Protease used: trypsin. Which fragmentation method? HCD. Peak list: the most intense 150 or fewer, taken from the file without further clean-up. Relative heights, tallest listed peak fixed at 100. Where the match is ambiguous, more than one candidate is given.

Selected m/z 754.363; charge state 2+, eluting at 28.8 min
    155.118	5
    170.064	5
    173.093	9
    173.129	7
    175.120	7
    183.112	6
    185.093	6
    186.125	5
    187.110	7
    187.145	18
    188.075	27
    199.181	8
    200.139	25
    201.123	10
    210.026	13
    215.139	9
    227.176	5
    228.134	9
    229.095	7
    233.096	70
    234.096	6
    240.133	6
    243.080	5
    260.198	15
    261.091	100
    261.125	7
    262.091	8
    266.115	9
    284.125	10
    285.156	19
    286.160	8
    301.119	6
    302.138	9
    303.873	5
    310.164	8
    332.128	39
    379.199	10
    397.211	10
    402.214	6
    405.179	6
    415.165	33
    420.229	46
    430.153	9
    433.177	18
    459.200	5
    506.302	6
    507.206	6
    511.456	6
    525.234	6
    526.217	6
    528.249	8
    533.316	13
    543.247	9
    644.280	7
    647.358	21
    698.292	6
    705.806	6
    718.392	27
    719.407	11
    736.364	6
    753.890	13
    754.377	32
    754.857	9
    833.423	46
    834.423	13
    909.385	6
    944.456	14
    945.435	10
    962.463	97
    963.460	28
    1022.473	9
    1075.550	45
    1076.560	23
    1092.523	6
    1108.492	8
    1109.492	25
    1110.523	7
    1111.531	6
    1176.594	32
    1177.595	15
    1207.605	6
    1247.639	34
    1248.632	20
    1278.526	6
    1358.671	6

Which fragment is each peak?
{"261.091": "b2", "962.463": "y8", "233.096": "a2", "420.229": "y3", "833.423": "y7", "1075.550": "y9", "332.128": "b3", "1247.639": "y11", "415.165": "b4-H2O", "1176.594": "y10", "963.460": "y8 isotope", "718.392": "y6", "200.139": "int NI-CO", "1076.560": "y9 isotope", "647.358": "y5", "1248.632": "y11 isotope", "433.177": "b4", "187.145": "int TI-CO", "1177.595": "y10 isotope", "260.198": "y2", "944.456": "y8-H2O", "533.316": "y4", "834.423": "y7 isotope", "284.125": "int EAT-H2O", "945.435": "y8-NH3", "215.139": "int TI", "302.138": "int EAT", "228.134": "int NI", "173.093": "int AT", "528.249": "b5-H2O", "262.091": "b2 isotope", "1358.671": "y12-H2O", "405.179": "a4", "243.080": "b2-H2O"}

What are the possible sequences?
MEATIEDANIC(cam)LK
Estimated probability: 0.99
Competing matches: nothing close

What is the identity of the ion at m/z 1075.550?
It is y9 at m/z 1075.550: the last 9 residues (IEDANICLK), charge 1+.

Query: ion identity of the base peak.
Identity of m/z 261.091: b2 - the first 2 residues (ME), charge 1+.